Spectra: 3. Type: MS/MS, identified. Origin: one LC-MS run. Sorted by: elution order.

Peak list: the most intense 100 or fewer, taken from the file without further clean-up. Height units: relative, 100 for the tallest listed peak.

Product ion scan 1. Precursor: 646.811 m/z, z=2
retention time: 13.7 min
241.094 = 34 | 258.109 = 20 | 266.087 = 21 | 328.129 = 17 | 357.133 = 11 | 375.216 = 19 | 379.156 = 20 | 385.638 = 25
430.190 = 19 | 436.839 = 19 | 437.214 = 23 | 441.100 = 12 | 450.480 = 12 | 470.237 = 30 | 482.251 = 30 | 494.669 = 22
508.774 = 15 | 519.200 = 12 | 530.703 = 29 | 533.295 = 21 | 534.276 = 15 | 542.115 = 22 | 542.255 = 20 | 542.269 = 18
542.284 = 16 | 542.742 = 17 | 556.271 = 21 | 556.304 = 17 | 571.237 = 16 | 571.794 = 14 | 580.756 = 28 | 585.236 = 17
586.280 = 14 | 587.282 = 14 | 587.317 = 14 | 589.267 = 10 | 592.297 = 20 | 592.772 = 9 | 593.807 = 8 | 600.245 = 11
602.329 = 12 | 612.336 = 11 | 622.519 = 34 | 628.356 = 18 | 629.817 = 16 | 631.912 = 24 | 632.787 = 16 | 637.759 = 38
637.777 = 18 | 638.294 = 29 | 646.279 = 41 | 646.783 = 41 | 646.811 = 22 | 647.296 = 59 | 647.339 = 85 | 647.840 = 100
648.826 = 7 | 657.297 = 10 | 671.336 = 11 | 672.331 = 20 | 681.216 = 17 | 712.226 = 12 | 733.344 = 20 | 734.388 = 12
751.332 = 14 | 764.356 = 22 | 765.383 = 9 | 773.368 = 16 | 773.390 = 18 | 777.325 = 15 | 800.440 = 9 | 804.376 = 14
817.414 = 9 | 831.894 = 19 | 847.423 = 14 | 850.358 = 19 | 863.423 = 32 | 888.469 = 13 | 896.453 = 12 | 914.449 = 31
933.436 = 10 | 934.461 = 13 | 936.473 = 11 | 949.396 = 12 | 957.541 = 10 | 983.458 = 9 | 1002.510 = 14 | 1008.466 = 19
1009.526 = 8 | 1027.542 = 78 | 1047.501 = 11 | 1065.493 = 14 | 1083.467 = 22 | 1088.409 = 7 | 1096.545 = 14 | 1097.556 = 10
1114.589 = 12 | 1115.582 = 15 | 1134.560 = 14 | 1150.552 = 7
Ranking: {"AASEAVKDAALSC(cam)": "99%"}
Mods: carbamidomethylation on C13
Formula: C52H89N15O21S
Bond coverage: 6 of 12
Peaks accounted for: y3 = 379.156, b5 = 430.190, prec-17(2+) = 638.294, prec(2+) = 646.811, y7 = 764.356, y8 = 863.423, b10-18 = 896.453, b10 = 914.449, y9 = 934.461, b11-18 = 1009.526, b11 = 1027.542, b12-18 = 1096.545, b12-18 iso1 = 1097.556, y11 = 1150.552

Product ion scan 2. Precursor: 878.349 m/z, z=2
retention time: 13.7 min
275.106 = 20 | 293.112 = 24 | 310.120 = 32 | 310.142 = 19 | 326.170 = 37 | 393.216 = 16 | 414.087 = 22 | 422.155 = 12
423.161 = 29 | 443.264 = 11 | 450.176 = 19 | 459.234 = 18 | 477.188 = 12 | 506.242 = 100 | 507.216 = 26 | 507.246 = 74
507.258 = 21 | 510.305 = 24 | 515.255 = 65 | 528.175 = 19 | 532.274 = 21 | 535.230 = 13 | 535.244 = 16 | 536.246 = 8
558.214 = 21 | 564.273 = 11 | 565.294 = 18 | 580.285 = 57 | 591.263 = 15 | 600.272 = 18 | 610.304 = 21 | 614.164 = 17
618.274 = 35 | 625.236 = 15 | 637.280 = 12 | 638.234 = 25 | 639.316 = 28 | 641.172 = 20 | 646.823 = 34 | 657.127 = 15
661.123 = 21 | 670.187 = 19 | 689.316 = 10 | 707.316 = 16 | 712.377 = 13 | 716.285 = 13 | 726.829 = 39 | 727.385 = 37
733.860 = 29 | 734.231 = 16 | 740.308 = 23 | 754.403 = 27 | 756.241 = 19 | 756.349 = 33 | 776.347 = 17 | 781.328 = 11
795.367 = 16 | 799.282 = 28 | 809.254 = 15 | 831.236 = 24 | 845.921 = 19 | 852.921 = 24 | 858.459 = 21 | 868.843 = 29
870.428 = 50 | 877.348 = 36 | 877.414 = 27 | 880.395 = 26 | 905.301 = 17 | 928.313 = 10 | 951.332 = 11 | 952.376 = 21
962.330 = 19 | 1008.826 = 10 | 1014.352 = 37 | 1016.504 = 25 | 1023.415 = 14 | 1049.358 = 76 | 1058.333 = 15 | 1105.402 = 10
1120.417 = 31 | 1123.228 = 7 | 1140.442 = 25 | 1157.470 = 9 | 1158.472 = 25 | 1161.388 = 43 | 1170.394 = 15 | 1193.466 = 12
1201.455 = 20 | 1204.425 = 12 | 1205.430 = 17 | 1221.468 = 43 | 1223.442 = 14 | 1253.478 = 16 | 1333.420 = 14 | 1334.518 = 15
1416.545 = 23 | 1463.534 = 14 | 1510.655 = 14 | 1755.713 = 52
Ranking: {"YEEITASC(triox)SC(cam)GNVM(ox)K": "90%"}
Mods: trioxidation on C8, carbamidomethylation on C10 and oxidation on M14
Formula: C68H110N18O30S3
Bond coverage: 9 of 14
Peaks accounted for: b2-18 = 275.106, b2 = 293.112, y3 = 393.216, b3 = 422.155, a4 = 507.246, y4 = 507.258, b4 = 535.244, b4 iso1 = 536.246, y5 = 564.273, b5-18 = 618.274, b6-18 = 689.316, b6 = 707.316, b7-18 = 776.347, y8 = 962.330, b9-18 = 1014.352, y9 = 1049.358, y10 = 1120.417, y11-17 = 1204.425, y11-17 iso1 = 1205.430, y11 = 1221.468, y12 = 1334.518

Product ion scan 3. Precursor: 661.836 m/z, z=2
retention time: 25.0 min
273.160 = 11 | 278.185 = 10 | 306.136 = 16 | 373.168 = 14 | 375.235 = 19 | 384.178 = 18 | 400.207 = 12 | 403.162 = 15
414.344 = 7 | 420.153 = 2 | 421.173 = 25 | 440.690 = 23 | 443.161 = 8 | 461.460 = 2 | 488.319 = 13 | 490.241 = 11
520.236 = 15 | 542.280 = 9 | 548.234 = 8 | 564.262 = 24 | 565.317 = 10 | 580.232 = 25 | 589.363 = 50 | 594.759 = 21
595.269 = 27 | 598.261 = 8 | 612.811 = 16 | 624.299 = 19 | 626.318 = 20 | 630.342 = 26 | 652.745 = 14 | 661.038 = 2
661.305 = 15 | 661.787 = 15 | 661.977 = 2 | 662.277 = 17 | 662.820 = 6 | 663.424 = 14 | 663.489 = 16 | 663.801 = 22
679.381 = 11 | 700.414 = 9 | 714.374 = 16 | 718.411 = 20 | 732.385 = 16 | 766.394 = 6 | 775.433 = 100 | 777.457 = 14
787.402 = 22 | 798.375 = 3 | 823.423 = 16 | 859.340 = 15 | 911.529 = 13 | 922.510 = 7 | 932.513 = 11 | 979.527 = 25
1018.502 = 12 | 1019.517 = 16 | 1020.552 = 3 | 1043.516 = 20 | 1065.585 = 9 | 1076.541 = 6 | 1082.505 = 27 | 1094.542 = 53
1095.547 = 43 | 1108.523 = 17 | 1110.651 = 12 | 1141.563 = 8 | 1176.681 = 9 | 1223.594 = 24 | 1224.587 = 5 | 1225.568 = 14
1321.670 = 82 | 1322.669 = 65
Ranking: {"VEDGFGETLLSR": "99%"}
Mods: none
Formula: C57H91N15O21
Bond coverage: 9 of 11
Peaks accounted for: y3 = 375.235, y4 = 488.319, b5 = 548.234, y5 = 589.363, y6 = 718.411, y7 = 775.433, y8 = 922.510, y9 = 979.527, b10-18 = 1043.516, y10-18 = 1076.541, y10 = 1094.542, y10 iso1 = 1095.547, y11 = 1223.594, y11 iso1 = 1224.587, prec = 1322.669

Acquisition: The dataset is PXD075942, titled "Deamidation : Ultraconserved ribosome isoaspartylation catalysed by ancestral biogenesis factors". In terms of species, the sample is from Escherichia coli. The sample: dose: 100 ng injected. enzyme=trypsin. What were the spectra measured on? timsTOF Pro 2.